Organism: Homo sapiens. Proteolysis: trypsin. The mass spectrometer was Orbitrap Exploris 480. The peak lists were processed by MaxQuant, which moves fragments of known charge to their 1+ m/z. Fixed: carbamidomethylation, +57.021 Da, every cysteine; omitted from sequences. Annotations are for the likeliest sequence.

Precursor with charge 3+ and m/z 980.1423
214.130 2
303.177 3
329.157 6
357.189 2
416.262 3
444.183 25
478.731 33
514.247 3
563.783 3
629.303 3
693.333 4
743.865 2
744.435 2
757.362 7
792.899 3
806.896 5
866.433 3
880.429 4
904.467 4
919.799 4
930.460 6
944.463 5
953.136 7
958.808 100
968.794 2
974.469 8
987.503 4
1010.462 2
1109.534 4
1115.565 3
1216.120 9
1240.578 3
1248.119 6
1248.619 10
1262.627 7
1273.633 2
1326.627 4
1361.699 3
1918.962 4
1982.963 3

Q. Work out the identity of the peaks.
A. {"303.177": "y2", "416.262": "y3", "744.435": "y6", "904.467": "y7", "1326.627": "y10", "1982.963": "y16", "1248.119": "y20²⁺", "214.130": "b2", "329.157": "b3", "444.183": "b4", "357.189": "b6²⁺", "478.731": "b8²⁺", "514.247": "b9²⁺", "563.783": "b10²⁺", "629.303": "b11²⁺", "693.333": "b12²⁺", "757.362": "b13²⁺", "806.896": "b14²⁺", "880.429": "b15²⁺", "944.463": "b16²⁺", "987.503": "y8-CH4SO", "1115.565": "y9-CH4SO", "1262.627": "y10-CH4SO", "1361.699": "y11-CH4SO", "1918.962": "y16-CH4SO", "1216.120": "y20-CH4SO²⁺", "1010.462": "b9-NH3", "1109.534": "b10-NH3", "1240.578": "b11-NH3", "958.808": "prec-CH4SO³⁺", "974.469": "prec-NH3³⁺", "1248.619": "y20²⁺ isotope"}

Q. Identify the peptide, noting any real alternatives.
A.
1) GRDDLRQDAVMQQVFQM[Oxidation]CNTLLQR	99%